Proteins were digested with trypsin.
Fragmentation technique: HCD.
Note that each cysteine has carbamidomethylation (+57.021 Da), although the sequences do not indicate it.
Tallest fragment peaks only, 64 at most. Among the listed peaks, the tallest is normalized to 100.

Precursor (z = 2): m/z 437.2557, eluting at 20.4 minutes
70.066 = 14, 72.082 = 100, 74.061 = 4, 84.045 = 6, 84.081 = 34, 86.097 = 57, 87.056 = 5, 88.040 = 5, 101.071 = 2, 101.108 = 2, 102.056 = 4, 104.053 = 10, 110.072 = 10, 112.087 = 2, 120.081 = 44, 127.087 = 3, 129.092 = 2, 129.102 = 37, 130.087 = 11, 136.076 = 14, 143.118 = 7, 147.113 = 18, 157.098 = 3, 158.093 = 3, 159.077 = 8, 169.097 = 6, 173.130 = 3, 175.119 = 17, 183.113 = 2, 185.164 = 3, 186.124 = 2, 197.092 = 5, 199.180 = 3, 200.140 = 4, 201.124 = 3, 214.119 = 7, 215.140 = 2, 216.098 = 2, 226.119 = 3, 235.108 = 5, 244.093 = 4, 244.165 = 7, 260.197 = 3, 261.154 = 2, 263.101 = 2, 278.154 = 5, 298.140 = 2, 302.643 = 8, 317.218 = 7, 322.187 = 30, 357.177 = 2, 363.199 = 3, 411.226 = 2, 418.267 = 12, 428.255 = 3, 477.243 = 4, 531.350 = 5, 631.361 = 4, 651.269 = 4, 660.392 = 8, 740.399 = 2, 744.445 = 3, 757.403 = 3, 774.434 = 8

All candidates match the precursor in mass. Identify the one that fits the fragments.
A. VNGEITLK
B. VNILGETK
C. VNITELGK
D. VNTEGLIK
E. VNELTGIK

Select E (VNELTGIK). Matching b and y ions: 5 for A, 4 for B, 6 for C, 5 for D and 8 for E.

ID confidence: very high, 99%
Fragment assignments:
imm(V)	72.082
imm(T)	74.061
imm(E-H2O)	84.045
imm(K-NH3)	84.081
imm(L/I)	86.097
imm(N)	87.056
imm(K)	101.108
imm(E)	102.056
y1-H2O	129.102
y1-NH3	130.087
y1	147.113
int. TG	159.077
a2	186.124
b2-NH3	197.092
y4-NH3^2	201.124
b2	214.119
int. LT	215.140
int. NE-CO	216.098
int. NE	244.093
y2	260.197
y3	317.218
y6-NH3^2	322.187
int. NEL	357.177
y4	418.267
p-H2O^2	428.255
y5	531.350
y6	660.392
y7-NH3	757.403
y7	774.434